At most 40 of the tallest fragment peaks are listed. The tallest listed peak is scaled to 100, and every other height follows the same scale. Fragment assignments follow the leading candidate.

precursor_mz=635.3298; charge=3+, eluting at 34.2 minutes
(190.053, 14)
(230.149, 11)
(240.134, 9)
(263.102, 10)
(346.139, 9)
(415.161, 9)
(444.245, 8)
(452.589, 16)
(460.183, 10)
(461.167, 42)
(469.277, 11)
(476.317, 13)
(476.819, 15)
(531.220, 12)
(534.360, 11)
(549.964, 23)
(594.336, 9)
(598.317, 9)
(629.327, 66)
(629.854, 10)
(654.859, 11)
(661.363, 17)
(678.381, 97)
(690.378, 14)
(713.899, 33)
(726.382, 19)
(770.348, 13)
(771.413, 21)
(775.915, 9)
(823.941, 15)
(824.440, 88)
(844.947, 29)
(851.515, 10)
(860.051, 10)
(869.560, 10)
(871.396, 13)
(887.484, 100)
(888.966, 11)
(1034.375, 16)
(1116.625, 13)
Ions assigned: 887.484: y8; 444.245: y8 2+; 1116.625: y10; 594.336: y11 2+; 629.854: y12 2+; 678.381: y13 2+; 713.899: y14 2+; 771.413: y15 2+; 844.947: y16 2+; 346.139: b3-NH3; 460.183: b4-H2O; 461.167: b4-NH3; 531.220: b5-H2O; 770.348: b8-H2O; 871.396: b9-H2O; 629.327: precursor-H2O 3+; 230.149: TK internal; 240.134: APA internal; 263.102: FD internal; 469.277: PAATK internal
Proposed peptide: QSFDAPAATKPSNSELLK [highly likely]
Modifications: none; Molecular formula: C83H134N22O29; Monoisotopic mass: 1902.9687 Da; Share of listed intensity explained: 61%

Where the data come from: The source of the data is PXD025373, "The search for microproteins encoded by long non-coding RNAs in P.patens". Species of origin: Physcomitrium patens. Peptidomic mass spectrometry of the moss Physcomitrella patens was used to validate translation of small open reading frames predicted in long non-coding RNAs. Sample details: material: gametophore; extract: endogenous peptides. These are peptides measured without any protease digest. Spectra were acquired by HCD fragmentation; the instrument was Q Exactive HF.